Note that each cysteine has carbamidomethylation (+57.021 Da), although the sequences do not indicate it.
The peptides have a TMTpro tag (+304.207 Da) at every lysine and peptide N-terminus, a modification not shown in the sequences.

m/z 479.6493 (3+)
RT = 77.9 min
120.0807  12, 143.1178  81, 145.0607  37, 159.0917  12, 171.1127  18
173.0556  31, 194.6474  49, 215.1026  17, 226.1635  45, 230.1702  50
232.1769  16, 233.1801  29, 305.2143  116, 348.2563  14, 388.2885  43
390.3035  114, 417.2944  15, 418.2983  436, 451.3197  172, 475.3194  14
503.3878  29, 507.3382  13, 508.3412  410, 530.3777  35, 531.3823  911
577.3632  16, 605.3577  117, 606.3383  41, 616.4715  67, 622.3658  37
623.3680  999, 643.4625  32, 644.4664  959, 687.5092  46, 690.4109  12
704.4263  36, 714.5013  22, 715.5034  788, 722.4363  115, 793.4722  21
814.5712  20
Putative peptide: ILLAVN[Deamidated]GK
Est. probability: 50%
Other possibilities: IILAVN[Deamidated]GK, probability 50%
I/L variants: identical fragment masses.
Neutral mass: 1435.926 Da
Annotated peaks for the leading candidate:
m/z 143.1178: int(AV-CO)
m/z 145.0607: int(N[Deamidated]G-CO)
m/z 171.1127: int(AV)
m/z 173.0556: int(N[Deamidated]G)
m/z 215.1026: int(VN[Deamidated])
m/z 226.1635: y1^2
m/z 305.2143: intact tag
m/z 390.3035: a1
m/z 418.2983: b1
m/z 451.3197: y1
m/z 503.3878: a2
m/z 508.3412: y2
m/z 531.3823: b2
m/z 605.3577: y3-H2O
m/z 606.3383: y3-NH3
m/z 616.4715: a3
m/z 623.3680: y3
m/z 644.4664: b3
m/z 687.5092: a4
m/z 704.4263: y4-H2O
m/z 715.5034: b4
m/z 722.4363: y4
m/z 793.4722: y5
m/z 814.5712: b5

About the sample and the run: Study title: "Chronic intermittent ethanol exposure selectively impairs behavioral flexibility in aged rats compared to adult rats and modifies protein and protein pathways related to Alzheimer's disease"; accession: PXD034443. The sample is from Rattus norvegicus. Sample details: material: hippocampus; time: aged (70 weeks old at start); tmt mix: ethanol gavage and water gavage rats; fraction: 5. The peptides come from proteins digested with trypsin. Measurements were performed with Q Exactive HF as the instrument.